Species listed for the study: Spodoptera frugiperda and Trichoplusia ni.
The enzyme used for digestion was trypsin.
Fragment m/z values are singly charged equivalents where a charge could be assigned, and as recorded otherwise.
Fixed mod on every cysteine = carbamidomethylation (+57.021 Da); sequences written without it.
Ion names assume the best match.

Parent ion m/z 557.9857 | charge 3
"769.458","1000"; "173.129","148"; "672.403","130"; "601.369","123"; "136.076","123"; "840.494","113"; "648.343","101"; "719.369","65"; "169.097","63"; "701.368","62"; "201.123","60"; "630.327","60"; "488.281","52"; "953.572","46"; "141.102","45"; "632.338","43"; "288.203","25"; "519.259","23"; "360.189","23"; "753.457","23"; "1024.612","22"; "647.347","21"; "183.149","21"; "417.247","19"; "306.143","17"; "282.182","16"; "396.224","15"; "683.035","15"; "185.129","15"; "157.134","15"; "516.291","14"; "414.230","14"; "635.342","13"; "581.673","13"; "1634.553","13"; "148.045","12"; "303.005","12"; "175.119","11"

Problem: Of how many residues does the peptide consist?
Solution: The peptide is 17 residues long.

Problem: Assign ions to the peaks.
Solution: 136.076: imm(Y), 141.102: internal AP-CO, 157.134: internal AL-CO, 169.097: internal AP, 173.129: a2, 175.119: y1, 185.129: internal AL, 201.123: b2, 282.182: internal LAP, 288.203: y2, 306.143: internal AAY, 396.224: b5-H2O, 414.230: b5, 417.247: y3, 488.281: y4, 601.369: y5, 630.327: b7-H2O, 648.343: b7, 672.403: y6, 701.368: b8-H2O, 719.369: b8, 769.458: y7, 840.494: y8, 953.572: y9, 1024.612: y10

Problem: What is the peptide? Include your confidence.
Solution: TVAAAYAALAPALAELR (0.99)

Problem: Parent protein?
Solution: Glycogen debranching enzyme (LOC113495376, A0A7E5VNL0, Trichoplusia ni), residues 1526 to 1542.

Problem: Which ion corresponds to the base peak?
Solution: The peak at m/z 769.458 is y7: the last 7 residues (PALAELR), charge 1+.

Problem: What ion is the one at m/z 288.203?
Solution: The signal at m/z 288.203 corresponds to y2, namely the last 2 residues (LR), charge 1+.

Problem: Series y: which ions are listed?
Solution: y1, y2, y3, y4, y5, y6, y7, y8, y9 and y10.